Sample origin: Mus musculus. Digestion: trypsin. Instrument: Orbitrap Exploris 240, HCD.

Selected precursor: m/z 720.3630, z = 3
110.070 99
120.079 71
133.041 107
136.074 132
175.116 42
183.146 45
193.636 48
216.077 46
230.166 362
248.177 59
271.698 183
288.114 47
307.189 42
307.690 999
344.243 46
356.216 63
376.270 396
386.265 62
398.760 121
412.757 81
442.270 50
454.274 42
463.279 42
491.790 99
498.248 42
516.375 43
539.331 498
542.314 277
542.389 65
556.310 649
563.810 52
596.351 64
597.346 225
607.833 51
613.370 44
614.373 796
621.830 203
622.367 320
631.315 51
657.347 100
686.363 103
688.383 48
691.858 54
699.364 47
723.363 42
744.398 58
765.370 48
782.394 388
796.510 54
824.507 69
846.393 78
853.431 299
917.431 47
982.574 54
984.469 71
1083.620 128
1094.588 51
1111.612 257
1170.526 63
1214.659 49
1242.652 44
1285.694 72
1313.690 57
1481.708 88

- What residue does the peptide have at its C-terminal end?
  That is lysine (K).

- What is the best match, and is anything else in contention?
  (+229.16)-RLDPLTGEMAC(+57.02)M(+15.99)YK(+229.16)
Reliability: 99%

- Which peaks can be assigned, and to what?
  133.041 = imm C(cam), 136.074 = imm Y, 193.636 = b1++, 230.166 = whole tag, 288.114 = int TGE, 307.690 = b3++, 356.216 = b4++, 376.270 = y1, 386.265 = b1, 412.757 = b5++, 454.274 = b6-H2O++, 463.279 = b6++, 491.790 = b7++, 498.248 = int PLTGE, 539.331 = y2, 556.310 = b8++, 597.346 = b3-NH3, 614.373 = b3, 621.830 = b9++, 622.367 = y3-CH4SO, 657.347 = b10++, 686.363 = y3, 782.394 = y4-CH4SO, 796.510 = a5, 824.507 = b5, 846.393 = y4, 853.431 = y5-CH4SO, 917.431 = y5, 982.574 = b7, 984.469 = y6-CH4SO, 1083.620 = a8, 1094.588 = b8-NH3, 1111.612 = b8, 1170.526 = y8-CH4SO, 1214.659 = a9, 1242.652 = b9, 1285.694 = a10, 1313.690 = b10, 1481.708 = y11-CH4SO